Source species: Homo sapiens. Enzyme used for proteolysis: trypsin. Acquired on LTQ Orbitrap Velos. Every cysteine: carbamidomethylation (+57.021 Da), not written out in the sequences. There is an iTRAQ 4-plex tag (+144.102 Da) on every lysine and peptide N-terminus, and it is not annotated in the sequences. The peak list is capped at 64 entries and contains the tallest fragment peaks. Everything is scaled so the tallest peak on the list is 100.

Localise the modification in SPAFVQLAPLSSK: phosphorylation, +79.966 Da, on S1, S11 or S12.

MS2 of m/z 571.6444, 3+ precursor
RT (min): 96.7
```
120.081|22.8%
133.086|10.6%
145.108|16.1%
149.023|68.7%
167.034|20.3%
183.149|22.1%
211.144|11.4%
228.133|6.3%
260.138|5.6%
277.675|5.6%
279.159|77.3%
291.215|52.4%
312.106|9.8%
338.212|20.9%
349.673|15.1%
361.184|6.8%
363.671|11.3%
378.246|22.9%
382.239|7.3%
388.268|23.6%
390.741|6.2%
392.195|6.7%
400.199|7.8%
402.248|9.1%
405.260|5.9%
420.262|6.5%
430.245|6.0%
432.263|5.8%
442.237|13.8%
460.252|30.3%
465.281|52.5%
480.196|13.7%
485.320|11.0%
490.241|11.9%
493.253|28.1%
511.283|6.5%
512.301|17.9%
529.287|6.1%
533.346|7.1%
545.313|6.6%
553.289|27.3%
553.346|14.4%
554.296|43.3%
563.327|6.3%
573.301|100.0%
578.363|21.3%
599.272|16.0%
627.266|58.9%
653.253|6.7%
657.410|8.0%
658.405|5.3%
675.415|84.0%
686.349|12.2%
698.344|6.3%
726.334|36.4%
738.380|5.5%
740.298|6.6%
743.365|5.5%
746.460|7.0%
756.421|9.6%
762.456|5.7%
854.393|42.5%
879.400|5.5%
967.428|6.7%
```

The site is S1: S(ph)PAFVQLAPLSSK. The assignment to S1 agrees with y3 at 465.281, b4 at 627.266 and y5 at 675.415, while the assignment to S11 does not. Placement on S1 fits y3 at 465.281, b4 at 627.266 and y5 at 675.415; placement on S12 does not.

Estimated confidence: high, 99%
Assignments:
  120.081 F immonium
  145.108 whole tag
  291.215 y1
  312.106 b1
  338.212 y5++
  378.246 y2
  465.281 y3
  480.196 b3
  529.287 b4-H3PO4
  578.363 y4
  599.272 a4
  627.266 b4
  657.410 y5-H2O
  675.415 y5
  698.344 a5
  726.334 b5
  746.460 y6
  756.421 b6-H3PO4
  854.393 b6